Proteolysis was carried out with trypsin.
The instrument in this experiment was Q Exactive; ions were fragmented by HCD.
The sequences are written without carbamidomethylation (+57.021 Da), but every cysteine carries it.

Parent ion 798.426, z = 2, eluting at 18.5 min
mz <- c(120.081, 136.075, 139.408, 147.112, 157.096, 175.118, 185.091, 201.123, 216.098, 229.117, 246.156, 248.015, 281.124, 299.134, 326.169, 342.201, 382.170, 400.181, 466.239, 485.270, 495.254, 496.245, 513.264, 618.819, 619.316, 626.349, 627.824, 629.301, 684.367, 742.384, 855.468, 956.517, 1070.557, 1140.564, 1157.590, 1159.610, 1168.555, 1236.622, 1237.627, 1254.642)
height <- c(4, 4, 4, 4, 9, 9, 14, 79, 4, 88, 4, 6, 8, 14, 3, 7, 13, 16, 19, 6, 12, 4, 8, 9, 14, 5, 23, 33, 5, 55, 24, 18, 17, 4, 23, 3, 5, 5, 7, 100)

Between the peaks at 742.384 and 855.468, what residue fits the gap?
The difference is 113.084, which corresponds to leucine or isoleucine (L/I), residue mass 113.084.

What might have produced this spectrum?
DLLPSNTIIYGYAR [firm, 99%]

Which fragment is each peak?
{"y11": 1254.642, "b2": 229.117, "a2": 201.123, "y6": 742.384, "y5": 629.301, "y7": 855.468, "y11^2": 627.824, "y10": 1157.590, "y4": 466.239, "y8": 956.517, "y9": 1070.557, "internal PSNT": 400.181, "internal PS": 185.091, "internal PSN": 299.134, "y11-17^2": 619.316, "y1": 175.118, "internal PS-28": 157.096, "y11-18^2": 618.819, "internal PSNTI": 513.264, "internal PSN-18": 281.124, "b3": 342.201, "y11-17": 1237.627, "y12^2": 684.367, "y11-18": 1236.622, "internal PSNTII": 626.349, "y2": 246.156, "Y immonium": 136.075, "internal NT": 216.098, "y10-17": 1140.564}

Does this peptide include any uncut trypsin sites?
Zero.

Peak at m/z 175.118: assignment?
The ion y1 accounts for m/z 175.118: the last residue (R), charge 1+.

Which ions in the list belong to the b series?
b2 and b3.